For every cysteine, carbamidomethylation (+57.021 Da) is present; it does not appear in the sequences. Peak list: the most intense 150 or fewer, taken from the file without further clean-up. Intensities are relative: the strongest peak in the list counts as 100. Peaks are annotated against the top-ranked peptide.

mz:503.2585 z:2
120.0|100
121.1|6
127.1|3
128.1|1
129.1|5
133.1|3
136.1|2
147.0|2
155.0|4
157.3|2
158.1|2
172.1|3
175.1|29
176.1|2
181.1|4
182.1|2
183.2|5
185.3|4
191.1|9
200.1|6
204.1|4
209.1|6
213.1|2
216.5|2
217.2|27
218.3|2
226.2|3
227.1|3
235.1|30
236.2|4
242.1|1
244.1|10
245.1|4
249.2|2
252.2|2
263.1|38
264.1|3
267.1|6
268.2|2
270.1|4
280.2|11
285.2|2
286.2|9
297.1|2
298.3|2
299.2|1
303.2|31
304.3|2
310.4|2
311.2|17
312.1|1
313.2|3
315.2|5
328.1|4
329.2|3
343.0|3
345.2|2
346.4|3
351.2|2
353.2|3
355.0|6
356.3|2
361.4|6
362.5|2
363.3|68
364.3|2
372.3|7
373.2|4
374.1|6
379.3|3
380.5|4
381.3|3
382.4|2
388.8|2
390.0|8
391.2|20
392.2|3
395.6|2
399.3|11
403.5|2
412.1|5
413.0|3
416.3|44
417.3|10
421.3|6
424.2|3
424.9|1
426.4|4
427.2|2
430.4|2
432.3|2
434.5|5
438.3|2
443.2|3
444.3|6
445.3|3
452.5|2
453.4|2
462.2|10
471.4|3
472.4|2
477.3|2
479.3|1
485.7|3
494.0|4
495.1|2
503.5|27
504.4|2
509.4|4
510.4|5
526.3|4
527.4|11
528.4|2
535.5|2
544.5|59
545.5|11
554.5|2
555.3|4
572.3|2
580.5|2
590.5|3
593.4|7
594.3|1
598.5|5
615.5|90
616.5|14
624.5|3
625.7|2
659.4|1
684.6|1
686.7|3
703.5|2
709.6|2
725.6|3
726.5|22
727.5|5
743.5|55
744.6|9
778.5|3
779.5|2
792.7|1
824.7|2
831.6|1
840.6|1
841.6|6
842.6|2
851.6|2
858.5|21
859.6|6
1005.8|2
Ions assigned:
| m/z | ion |
|---|---|
| 175.1 | y(1) +R |
| 303.2 | y(2) +Q |
| 416.3 | y(3) +L |
| 544.5 | y(4) +Q |
| 615.5 | y(5) +A |
| 743.5 | y(6) +Q |
| 858.5 | y(7) +D |
| 263.1 | b(2) +FD |
| 391.2 | b(3) +Q |
| 462.2 | b(4) +A |
| 703.5 | b(6) +QL |
| 285.2 | y(2)-H2O |
| 286.2 | y(2)-NH3 |
| 399.3 | y(3)-NH3 |
| 527.4 | y(4)-NH3 |
| 726.5 | y(6)-NH3 |
| 374.1 | b(3)-NH3 |
| 444.3 | b(4)-H2O |
| 235.1 | a(2) |
| 363.3 | a(3) |
| 392.2 | b(3) iso1 |
| 417.3 | y(3) iso1 |
| 528.4 | y(4)-NH3 iso1 |
| 545.5 | y(4) iso1 |
| 616.5 | y(5) iso1 |
| 727.5 | y(6)-NH3 iso1 |
| 744.6 | y(6) iso1 |
| 859.6 | y(7) iso1 |
Possible peptides:
* FDQAQLQR (near certain, 99%)
Modifications: none
Molecular formula: C43H68N14O14
Mass error: -1.5 ppm
Matched intensity: 54%
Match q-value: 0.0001
Order not shown by the fragments: none

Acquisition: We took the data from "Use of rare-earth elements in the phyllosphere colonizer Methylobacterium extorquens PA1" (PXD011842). Biological source: Methylorubrum extorquens PA1. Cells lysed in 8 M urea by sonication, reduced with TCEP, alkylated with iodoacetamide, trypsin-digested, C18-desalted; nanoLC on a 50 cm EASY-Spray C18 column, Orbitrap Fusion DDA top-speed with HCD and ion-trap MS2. Conditions of this sample: strain: PA1; material: bacterial cells. Protease used: trypsin. Spectra were recorded on Orbitrap Fusion using HCD fragmentation. The fragment scans are low resolution (about ±0.5 m/z).